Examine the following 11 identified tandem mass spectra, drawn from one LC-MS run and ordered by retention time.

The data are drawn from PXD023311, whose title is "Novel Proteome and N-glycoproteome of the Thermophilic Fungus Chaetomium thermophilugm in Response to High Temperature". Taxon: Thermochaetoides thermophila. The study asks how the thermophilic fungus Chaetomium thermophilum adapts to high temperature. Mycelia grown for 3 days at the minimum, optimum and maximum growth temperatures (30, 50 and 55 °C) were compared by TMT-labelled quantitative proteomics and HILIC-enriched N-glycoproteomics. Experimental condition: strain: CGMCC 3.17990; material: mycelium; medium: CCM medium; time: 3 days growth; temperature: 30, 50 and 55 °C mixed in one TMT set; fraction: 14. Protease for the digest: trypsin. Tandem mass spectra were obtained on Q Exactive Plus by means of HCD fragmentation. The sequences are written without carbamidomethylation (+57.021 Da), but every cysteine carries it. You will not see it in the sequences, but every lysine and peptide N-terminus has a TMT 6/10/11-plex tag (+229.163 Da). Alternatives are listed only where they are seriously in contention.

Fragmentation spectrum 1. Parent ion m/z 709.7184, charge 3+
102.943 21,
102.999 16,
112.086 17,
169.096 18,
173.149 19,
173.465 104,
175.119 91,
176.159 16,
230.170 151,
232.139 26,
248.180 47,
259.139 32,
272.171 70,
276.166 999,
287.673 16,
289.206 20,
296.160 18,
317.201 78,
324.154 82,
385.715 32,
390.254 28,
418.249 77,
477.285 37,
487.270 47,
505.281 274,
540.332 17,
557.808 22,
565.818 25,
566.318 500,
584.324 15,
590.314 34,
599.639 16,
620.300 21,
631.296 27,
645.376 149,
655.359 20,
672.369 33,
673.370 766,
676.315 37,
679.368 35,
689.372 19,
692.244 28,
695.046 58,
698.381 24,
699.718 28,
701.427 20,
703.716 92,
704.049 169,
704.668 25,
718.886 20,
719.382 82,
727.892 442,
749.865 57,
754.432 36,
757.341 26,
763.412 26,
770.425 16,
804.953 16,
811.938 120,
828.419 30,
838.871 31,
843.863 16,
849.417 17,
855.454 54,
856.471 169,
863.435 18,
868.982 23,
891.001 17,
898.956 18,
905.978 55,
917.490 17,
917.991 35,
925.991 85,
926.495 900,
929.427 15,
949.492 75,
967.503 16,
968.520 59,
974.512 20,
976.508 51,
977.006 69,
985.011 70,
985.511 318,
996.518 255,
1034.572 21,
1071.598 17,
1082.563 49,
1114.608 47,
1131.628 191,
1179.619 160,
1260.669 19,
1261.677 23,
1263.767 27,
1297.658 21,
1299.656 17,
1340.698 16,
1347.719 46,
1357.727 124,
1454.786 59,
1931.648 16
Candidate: STSPAPPEPGKTQDTR (99%)
Precursor mass error: -1.9 ppm; Matched intensity: 76%; Backbone bonds with an ion: 14 of 15; Taxon: Chaetomium thermophilum; Measured neutral mass: 2126.133 Da; Residues the ladder does not order: G10-K11
Fragment matches: R-NH3 immonium 112.086; int. PA 169.096; y1+ 175.119; intact tag 230.170; y2-NH3+ 259.139; y2+ 276.166; a1+ 289.206; b1+ 317.201; int. PPE 324.154; a2+ 390.254; b2+ 418.249; a3+ 477.285; b3-H2O+ 487.270; b3+ 505.281; y8-NH3++ 557.808; y8++ 566.318; b4-H2O+ 584.324; y5+ 620.300; a5+ 645.376; b5-H2O+ 655.359; b5+ 673.370; y10++ 679.368; p-H2O+++ 703.716; p-NH3+++ 704.049; y11-H2O++ 718.886; y11-NH3++ 719.382; y11++ 727.892; b11++ 754.432; y12++ 763.412; b6+ 770.425; b12++ 804.953; y13++ 811.938; y14++ 855.454; int. PGKTQD 856.471; b13++ 868.982; y15++ 905.978; b14-H2O++ 917.490; b14-NH3++ 917.991; b14++ 926.495; a8+ 968.520; b8+ 996.518; y7+ 1034.572; y8-NH3+ 1114.608; y8+ 1131.628; y9+ 1260.669; y9+ iso1 1261.677; y10-NH3+ 1340.698; y10+ 1357.727; y11+ 1454.786

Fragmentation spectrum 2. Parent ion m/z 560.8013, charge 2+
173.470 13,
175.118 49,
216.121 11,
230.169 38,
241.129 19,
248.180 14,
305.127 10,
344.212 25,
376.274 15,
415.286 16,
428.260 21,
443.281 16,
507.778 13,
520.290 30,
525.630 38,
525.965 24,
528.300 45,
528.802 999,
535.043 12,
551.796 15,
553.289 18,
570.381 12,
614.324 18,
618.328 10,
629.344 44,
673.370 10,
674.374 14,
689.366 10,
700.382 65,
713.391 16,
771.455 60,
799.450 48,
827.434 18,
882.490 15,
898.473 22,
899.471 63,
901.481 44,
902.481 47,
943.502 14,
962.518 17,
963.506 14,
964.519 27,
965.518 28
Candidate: NVGEAVM(+15.99)R (90%)
Precursor mass error: -2.6 ppm; Matched intensity: 71%; Backbone bonds with an ion: 6 of 7; Taxon: Chaetomium thermophilum; Measured neutral mass: 1119.588 Da; Residues the ladder does not order: G3-E4
Fragment matches: y1+ 175.118; intact tag 230.169; y2-NH3+ 305.127; b1+ 344.212; a2+ 415.286; y4-CH4SO+ 428.260; b2+ 443.281; p-CH4SO++ 528.802; p-H2O++ 551.796; y6-CH4SO+ 614.324; b4+ 629.344; b5+ 700.382; y7-CH4SO+ 713.391; a6+ 771.455; b6+ 799.450; b7-CH4SO+ 882.490

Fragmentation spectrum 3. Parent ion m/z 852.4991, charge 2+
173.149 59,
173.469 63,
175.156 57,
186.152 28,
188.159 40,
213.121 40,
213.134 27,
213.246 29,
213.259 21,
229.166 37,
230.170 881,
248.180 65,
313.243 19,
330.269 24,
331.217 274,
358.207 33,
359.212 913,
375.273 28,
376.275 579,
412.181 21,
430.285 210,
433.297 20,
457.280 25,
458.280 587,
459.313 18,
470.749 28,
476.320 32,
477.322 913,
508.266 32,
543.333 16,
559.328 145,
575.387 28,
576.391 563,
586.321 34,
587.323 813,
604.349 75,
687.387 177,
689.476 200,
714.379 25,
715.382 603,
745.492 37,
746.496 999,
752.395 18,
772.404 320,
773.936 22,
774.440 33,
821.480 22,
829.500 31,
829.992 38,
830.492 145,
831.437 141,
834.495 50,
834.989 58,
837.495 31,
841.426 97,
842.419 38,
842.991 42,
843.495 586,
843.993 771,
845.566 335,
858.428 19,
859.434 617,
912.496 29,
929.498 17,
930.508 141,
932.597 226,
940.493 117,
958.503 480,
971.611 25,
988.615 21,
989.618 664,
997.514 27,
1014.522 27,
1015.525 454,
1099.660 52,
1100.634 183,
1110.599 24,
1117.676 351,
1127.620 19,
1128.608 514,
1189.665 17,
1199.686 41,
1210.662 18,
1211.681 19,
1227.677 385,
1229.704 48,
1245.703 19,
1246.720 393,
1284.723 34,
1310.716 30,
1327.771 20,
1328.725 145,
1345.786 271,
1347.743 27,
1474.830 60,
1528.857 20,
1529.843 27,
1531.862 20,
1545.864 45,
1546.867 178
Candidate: EVEQGSVGLVTK (99%)
Precursor mass error: -2.0 ppm; Matched intensity: 87%; Backbone bonds with an ion: 11 of 11; Taxon: Chaetomium thermophilum; Measured neutral mass: 1702.984 Da; Residues the ladder does not order: none
Fragment matches: intact tag 230.170; a1+ 331.217; b1+ 359.212; y1+ 376.275; a2+ 430.285; b2+ 458.280; y2-H2O+ 459.313; y2+ 477.322; a3+ 559.328; y3+ 576.391; b3+ 587.323; a4+ 687.387; y4+ 689.476; b4+ 715.382; y5+ 746.496; b5+ 772.404; a6+ 831.437; b6-H2O+ 841.426; p-H2O++ 843.495; p-NH3++ 843.993; y6+ 845.566; b6+ 859.434; a7+ 930.508; y7+ 932.597; b7-H2O+ 940.493; b7+ 958.503; y8-H2O+ 971.611; y8+ 989.618; b8-H2O+ 997.514; b8+ 1015.525; y9-H2O+ 1099.660; b9-H2O+ 1110.599; y9+ 1117.676; b9+ 1128.608; a10+ 1199.686; b10+ 1227.677; y10+ 1246.720; b11-H2O+ 1310.716; y11-H2O+ 1327.771; b11+ 1328.725; y11+ 1345.786

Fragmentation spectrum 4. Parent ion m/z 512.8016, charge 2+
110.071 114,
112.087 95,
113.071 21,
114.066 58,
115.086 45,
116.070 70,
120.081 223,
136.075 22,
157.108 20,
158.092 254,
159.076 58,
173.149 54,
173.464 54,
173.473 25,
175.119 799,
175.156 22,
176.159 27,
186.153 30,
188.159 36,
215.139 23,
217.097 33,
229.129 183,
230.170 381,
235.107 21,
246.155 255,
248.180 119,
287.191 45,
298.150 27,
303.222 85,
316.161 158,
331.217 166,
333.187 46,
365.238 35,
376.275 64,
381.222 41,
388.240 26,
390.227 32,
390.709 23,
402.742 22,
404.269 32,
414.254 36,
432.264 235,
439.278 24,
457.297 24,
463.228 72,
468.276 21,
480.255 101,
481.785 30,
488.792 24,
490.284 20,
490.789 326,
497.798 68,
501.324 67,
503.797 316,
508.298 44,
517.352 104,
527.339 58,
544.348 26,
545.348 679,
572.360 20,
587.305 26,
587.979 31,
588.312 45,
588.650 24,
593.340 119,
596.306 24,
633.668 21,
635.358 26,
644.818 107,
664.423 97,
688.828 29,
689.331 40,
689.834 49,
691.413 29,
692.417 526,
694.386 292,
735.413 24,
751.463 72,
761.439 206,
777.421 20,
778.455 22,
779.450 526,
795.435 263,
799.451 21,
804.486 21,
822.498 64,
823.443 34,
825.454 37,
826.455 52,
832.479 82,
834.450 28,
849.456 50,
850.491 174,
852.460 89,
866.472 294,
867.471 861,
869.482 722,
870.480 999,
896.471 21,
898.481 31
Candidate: TTLFSAR (99%)
Precursor mass error: -2.9 ppm; Matched intensity: 52%; Backbone bonds with an ion: 6 of 6; Taxon: Chaetomium thermophilum; Measured neutral mass: 1023.589 Da; Residues the ladder does not order: none
Fragment matches: R-NH3 immonium 112.087; F immonium 120.081; y1-H2O+ 157.108; y1-NH3+ 158.092; int. SA 159.076; y1+ 175.119; int. TL 215.139; int. FS-H2O 217.097; y2-NH3+ 229.129; intact tag 230.170; int. FS 235.107; y2+ 246.155; a1+ 303.222; y3-NH3+ 316.161; b1+ 331.217; y3+ 333.187; a2+ 404.269; b2-H2O+ 414.254; b2+ 432.264; y4-NH3+ 463.228; y4+ 480.255; p-H2O++ 503.797; a3+ 517.352; b3-H2O+ 527.339; b3+ 545.348; y5+ 593.340; a4+ 664.423; b4+ 692.417; y6+ 694.386; b5-H2O+ 761.439; b5+ 779.450; b6-H2O+ 832.479; b6+ 850.491

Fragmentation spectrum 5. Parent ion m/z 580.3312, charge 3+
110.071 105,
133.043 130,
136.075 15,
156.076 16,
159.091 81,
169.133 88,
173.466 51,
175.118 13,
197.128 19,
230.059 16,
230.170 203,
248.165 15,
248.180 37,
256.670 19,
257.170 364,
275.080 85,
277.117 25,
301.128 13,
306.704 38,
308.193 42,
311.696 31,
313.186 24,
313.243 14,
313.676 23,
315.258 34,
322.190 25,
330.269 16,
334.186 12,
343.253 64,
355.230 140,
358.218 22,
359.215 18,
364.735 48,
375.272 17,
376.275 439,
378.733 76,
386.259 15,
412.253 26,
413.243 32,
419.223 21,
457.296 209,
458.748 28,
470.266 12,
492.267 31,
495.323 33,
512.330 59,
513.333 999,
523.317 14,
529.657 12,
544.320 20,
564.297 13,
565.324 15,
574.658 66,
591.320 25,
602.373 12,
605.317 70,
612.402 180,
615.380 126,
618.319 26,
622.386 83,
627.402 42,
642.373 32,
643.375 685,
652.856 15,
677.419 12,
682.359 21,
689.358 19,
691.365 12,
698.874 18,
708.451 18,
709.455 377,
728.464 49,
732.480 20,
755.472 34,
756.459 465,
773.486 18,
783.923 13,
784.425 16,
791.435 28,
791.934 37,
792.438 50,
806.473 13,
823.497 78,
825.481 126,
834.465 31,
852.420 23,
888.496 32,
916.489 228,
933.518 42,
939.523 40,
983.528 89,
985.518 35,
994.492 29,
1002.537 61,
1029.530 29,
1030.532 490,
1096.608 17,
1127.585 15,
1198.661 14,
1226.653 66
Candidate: INWICNPVHK (99%)
Precursor mass error: -2.1 ppm; Matched intensity: 78%; Backbone bonds with an ion: 9 of 9; Taxon: Chaetomium thermophilum; Measured neutral mass: 1737.972 Da; Residues the ladder does not order: none
Fragment matches: H immonium 110.071; C(cam) immonium 133.043; W immonium 159.091; int. PV-CO 169.133; int. PV 197.128; intact tag 230.170; y2++ 257.170; int. CN 275.080; int. NW 301.128; y3++ 306.704; a1+ 315.258; int. PVH 334.186; b1+ 343.253; y4++ 355.230; y1+ 376.275; y5++ 412.253; b2+ 457.296; y6++ 492.267; y2-H2O+ 495.323; y2+ 513.333; p-NH3+++ 574.658; y3+ 612.402; a3+ 615.380; b3+ 643.375; b9++ 682.359; y9++ 698.874; y4+ 709.455; a4+ 728.464; b4+ 756.459; y5-NH3+ 806.473; y5+ 823.497; a5+ 888.496; b5+ 916.489; y6+ 983.528; a6+ 1002.537; b6+ 1030.532; y7+ 1096.608; b7+ 1127.585; a8+ 1198.661; b8+ 1226.653

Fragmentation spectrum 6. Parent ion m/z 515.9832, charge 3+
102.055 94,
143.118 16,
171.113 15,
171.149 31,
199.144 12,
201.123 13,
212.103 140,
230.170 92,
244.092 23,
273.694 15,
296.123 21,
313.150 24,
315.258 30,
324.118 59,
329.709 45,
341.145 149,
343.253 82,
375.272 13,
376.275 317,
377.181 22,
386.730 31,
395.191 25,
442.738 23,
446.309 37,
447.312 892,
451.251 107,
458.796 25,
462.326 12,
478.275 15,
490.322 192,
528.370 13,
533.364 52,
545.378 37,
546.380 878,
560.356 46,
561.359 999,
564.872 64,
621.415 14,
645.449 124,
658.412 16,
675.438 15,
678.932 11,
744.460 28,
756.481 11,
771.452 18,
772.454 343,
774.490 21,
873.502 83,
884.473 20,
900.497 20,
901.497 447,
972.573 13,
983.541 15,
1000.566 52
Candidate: IFAPNEVVAK (99%)
Precursor mass error: -3.5 ppm; Matched intensity: 88%; Backbone bonds with an ion: 9 of 9; Taxon: Chaetomium thermophilum; Measured neutral mass: 1544.928 Da; Residues the ladder does not order: none
Fragment matches: E immonium 102.055; int. VA-CO 143.118; int. VA 171.113; int. VV-CO 171.149; int. VV 199.144; int. PN 212.103; intact tag 230.170; int. NE 244.092; y3++ 273.694; a1+ 315.258; int. PNE 341.145; b1+ 343.253; y1+ 376.275; y2+ 447.312; a2+ 462.326; b2+ 490.322; y3-H2O+ 528.370; a3+ 533.364; y3+ 546.380; b3+ 561.359; y4+ 645.449; b4+ 658.412; a5+ 744.460; y5-H2O+ 756.481; b5+ 772.454; y5+ 774.490; a6+ 873.502; b6-NH3+ 884.473; b6+ 901.497; a7+ 972.573; b7-NH3+ 983.541; b7+ 1000.566

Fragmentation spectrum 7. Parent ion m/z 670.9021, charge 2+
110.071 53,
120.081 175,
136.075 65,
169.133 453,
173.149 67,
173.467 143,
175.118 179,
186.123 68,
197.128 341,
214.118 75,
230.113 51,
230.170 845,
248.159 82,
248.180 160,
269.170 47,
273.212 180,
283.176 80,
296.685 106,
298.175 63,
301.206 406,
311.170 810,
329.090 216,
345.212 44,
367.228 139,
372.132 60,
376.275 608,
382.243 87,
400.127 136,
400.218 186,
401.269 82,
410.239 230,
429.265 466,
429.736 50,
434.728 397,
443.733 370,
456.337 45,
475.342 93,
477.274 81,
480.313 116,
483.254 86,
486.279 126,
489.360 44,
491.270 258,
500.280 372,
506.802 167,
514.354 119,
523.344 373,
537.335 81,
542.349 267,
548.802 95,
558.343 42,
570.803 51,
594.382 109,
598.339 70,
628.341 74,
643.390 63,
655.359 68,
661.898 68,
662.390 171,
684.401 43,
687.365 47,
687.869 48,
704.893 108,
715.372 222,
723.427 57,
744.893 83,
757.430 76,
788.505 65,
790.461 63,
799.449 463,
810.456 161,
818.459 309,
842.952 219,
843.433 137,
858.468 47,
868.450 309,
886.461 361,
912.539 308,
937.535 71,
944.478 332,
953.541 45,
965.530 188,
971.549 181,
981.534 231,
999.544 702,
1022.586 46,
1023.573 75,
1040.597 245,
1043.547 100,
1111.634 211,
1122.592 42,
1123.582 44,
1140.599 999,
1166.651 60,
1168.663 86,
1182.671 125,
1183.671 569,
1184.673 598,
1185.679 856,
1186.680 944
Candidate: AQLEFFK (98%)
Precursor mass error: -0.7 ppm; Matched intensity: 27%; Backbone bonds with an ion: 5 of 6; Taxon: Chaetomium thermophilum; Measured neutral mass: 1339.790 Da; Residues the ladder does not order: E4-F5
Fragment matches: F immonium 120.081; intact tag 230.170; a1+ 273.212; b1+ 301.206; y1+ 376.275; a2+ 401.269; b2+ 429.265; a3+ 514.354; y2+ 523.344; b3+ 542.349; p-H2O++ 661.898; p-NH3++ 662.390; a5+ 790.461; y4+ 799.449; b5+ 818.459; y5+ 912.539; a6+ 937.535; b6+ 965.530; y6-H2O+ 1022.586; y6-NH3+ 1023.573; y6+ 1040.597

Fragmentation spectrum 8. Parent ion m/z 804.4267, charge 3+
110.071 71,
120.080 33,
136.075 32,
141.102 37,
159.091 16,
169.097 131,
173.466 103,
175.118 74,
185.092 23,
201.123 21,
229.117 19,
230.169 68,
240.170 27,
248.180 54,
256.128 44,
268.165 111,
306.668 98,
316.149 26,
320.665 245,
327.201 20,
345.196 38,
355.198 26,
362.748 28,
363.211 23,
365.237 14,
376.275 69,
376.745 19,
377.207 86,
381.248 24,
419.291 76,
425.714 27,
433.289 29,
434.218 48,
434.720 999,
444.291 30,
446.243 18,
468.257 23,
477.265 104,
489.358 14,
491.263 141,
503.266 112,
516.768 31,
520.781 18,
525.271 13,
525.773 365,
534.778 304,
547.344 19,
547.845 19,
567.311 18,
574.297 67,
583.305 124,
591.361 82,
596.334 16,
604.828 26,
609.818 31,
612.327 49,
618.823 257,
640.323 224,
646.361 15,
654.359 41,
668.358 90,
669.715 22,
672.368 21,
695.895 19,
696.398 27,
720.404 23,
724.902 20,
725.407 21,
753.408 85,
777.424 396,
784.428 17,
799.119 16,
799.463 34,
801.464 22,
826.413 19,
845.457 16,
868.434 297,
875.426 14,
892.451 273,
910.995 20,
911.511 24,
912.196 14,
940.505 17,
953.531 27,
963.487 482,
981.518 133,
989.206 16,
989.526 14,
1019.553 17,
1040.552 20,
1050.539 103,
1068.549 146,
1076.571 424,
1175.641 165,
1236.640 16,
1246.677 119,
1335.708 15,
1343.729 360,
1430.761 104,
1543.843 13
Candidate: DTGHLDISPAVLADGEFGLVR (99%)
Precursor mass error: -4.7 ppm; Matched intensity: 84%; Backbone bonds with an ion: 18 of 20; Taxon: Chaetomium thermophilum; Measured neutral mass: 2410.258 Da; Residues the ladder does not order: G18-V20
Fragment matches: H immonium 110.071; F immonium 120.080; int. PA-CO 141.102; int. PA 169.097; y1+ 175.118; int. SP 185.092; int. IS 201.123; int. LD 229.117; intact tag 230.169; int. SPA 256.128; int. PAV 268.165; int. DIS 316.149; b4++ 320.665; b1+ 345.196; int. SPAV 355.198; b5++ 377.207; int. PAVL 381.248; b6-H2O++ 425.714; b6++ 434.720; y4+ 444.291; b2+ 446.243; b7++ 491.263; b3+ 503.266; b8-H2O++ 525.773; b8++ 534.778; int. PAVLAD 567.311; b9-H2O++ 574.297; b9++ 583.305; y5+ 591.361; b10-H2O++ 609.818; a4+ 612.327; b10++ 618.823; b4+ 640.323; b11++ 668.358; y13++ 672.368; y6+ 720.404; b12++ 724.902; b12++ iso1 725.407; b5+ 753.408; y7+ 777.424; b6+ 868.434; y8-NH3+ 875.426; y8+ 892.451; y9+ 963.487; b7+ 981.518; a8+ 1040.552; b8-H2O+ 1050.539; b8+ 1068.549; y10+ 1076.571; y11+ 1175.641; b10+ 1236.640; y12+ 1246.677; b11+ 1335.708; y13+ 1343.729; y14+ 1430.761; y15+ 1543.843

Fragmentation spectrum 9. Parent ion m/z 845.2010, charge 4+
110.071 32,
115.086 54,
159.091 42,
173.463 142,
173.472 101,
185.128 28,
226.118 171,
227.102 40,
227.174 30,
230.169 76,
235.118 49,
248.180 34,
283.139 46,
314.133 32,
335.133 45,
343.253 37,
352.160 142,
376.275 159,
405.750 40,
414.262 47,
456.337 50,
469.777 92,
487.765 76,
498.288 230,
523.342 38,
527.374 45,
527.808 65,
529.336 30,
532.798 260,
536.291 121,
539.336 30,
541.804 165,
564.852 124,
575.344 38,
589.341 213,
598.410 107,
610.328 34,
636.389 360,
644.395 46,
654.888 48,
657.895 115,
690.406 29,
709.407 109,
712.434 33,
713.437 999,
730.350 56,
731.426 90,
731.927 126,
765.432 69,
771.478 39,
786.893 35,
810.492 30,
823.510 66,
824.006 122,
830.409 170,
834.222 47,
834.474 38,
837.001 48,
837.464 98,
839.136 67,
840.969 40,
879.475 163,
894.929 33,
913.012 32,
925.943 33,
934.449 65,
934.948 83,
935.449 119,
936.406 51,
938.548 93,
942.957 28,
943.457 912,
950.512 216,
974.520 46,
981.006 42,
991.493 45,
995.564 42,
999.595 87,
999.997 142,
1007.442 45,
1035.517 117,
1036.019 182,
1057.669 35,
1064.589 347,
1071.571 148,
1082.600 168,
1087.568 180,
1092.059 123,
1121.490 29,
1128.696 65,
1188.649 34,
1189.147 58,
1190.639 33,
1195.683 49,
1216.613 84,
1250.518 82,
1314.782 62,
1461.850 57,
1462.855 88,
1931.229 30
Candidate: IIAADPQGSILALPESLNEEHANEPYK (99%)
Precursor mass error: -5.1 ppm; Matched intensity: 57%; Backbone bonds with an ion: 25 of 26; Taxon: Chaetomium thermophilum; Measured neutral mass: 3376.775 Da; Residues the ladder does not order: N18-E19
Fragment matches: H immonium 110.071; int. IA 185.128; int. PQ 226.118; int. PE 227.102; int. IL 227.174; intact tag 230.169; int. PQG 283.139; int. PES 314.133; b1+ 343.253; y1+ 376.275; b2+ 456.337; b3+ 527.374; y2+ 539.336; b4+ 598.410; y3+ 636.389; b5+ 713.437; y10++ 730.350; y4+ 765.432; y11++ 786.893; b6+ 810.492; y12++ 830.409; y5+ 879.475; y13++ 894.929; y14-H2O++ 934.449; y14-NH3++ 934.948; y14-NH3++ iso1 935.449; b7+ 938.548; y14++ 943.457; y6+ 950.512; y15-NH3++ 991.493; b8+ 995.564; y15++ 999.997; y16++ 1035.517; y16++ iso1 1036.019; b9-H2O+ 1064.589; b9+ 1082.600; y7+ 1087.568; y17++ 1092.059; b10+ 1195.683; y8+ 1216.613

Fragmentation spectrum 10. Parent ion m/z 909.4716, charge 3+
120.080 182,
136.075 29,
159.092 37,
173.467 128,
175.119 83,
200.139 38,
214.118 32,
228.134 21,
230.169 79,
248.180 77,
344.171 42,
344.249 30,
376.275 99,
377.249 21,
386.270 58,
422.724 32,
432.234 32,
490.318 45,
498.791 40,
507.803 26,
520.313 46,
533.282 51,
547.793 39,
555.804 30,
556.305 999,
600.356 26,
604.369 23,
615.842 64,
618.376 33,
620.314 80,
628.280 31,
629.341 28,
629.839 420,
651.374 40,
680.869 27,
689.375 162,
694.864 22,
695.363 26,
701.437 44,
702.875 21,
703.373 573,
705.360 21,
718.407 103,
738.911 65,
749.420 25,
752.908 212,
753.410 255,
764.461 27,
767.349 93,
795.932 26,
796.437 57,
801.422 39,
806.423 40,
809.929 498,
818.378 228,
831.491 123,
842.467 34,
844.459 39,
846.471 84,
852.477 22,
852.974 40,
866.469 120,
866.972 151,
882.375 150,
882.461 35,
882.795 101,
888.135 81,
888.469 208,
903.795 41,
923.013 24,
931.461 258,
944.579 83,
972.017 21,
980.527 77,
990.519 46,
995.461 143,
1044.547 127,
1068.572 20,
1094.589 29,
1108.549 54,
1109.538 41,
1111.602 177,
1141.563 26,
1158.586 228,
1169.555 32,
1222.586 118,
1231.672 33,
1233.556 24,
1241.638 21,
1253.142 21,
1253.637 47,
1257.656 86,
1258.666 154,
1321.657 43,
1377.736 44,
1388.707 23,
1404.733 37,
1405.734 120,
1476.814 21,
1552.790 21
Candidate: RPGQLTNDFFVNLLDM(+15.99)STAWR (90%)
Precursor mass error: +3.0 ppm; Matched intensity: 74%; Backbone bonds with an ion: 14 of 20; Taxon: Chaetomium thermophilum; Measured neutral mass: 2725.393 Da; Residues the ladder does not order: P2-N7, A19-W20
Fragment matches: F immonium 120.080; W immonium 159.092; y1+ 175.119; int. NL-CO 200.139; int. VN 214.118; int. NL 228.134; intact tag 230.169; y2-NH3+ 344.171; b1+ 386.270; y3+ 432.234; b7++ 498.791; y4+ 533.282; b8-NH3++ 547.793; b8++ 556.305; y5+ 620.314; b9++ 629.839; b4-NH3+ 651.374; b10-NH3++ 694.864; b10-NH3++ iso1 695.363; b10++ 703.373; b11++ 752.908; b11++ iso1 753.410; b5-NH3+ 764.461; y6+ 767.349; b12-NH3++ 801.422; b12++ 809.929; y7-CH4SO+ 818.378; b13++ 866.469; b13++ iso1 866.972; y7+ 882.375; p-CH4SO+++ 888.135; p-CH4SO+++ iso1 888.469; p-NH3+++ 903.795; b14++ 923.013; y8-CH4SO+ 931.461; b15-NH3++ 972.017; b15++ 980.527; y8+ 995.461; y9-CH4SO+ 1044.547; y9+ 1108.549; b8+ 1111.602; y10-CH4SO+ 1158.586; y10+ 1222.586; b9-NH3+ 1241.638; y11-CH4SO+ 1257.656; b9+ 1258.666; y11+ 1321.657; a10+ 1377.736; b10-NH3+ 1388.707; b10+ 1405.734

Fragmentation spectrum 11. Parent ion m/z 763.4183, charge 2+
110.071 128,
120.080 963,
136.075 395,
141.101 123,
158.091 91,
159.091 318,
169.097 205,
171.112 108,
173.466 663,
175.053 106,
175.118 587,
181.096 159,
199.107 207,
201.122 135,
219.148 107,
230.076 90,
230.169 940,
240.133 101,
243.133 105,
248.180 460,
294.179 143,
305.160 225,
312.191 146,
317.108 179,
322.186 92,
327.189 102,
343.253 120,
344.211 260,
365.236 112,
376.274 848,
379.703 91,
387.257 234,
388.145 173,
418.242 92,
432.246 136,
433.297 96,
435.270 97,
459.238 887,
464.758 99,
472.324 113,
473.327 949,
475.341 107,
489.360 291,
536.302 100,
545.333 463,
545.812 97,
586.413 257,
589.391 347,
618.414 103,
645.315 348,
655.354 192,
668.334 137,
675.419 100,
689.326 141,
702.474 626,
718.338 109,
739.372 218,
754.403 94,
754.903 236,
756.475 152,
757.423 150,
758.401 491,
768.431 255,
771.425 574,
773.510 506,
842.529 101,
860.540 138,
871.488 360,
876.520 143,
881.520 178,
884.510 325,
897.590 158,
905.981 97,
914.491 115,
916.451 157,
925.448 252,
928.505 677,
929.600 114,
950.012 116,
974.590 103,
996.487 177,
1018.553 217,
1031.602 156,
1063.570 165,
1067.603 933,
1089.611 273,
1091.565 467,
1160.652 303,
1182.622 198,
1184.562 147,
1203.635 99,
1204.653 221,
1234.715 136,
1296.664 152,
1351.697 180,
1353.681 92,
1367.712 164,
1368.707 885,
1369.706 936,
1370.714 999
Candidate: NDWILGYLFR (99%)
Precursor mass error: -4.7 ppm; Matched intensity: 36%; Backbone bonds with an ion: 9 of 9; Taxon: Chaetomium thermophilum; Measured neutral mass: 1524.822 Da; Residues the ladder does not order: none
Fragment matches: F immonium 120.080; Y immonium 136.075; y1-NH3+ 158.091; W immonium 159.091; y1+ 175.118; intact tag 230.169; y2-NH3+ 305.160; y2+ 322.186; b1+ 344.211; y3-NH3+ 418.242; y3+ 435.270; b2+ 459.238; b3+ 645.315; y5+ 655.354; p-NH3++ 754.903; b4+ 758.401; y6+ 768.431; b5+ 871.488; y7+ 881.520; b6+ 928.505; a7+ 1063.570; y8+ 1067.603; b7+ 1091.565; y9+ 1182.622; b8+ 1204.653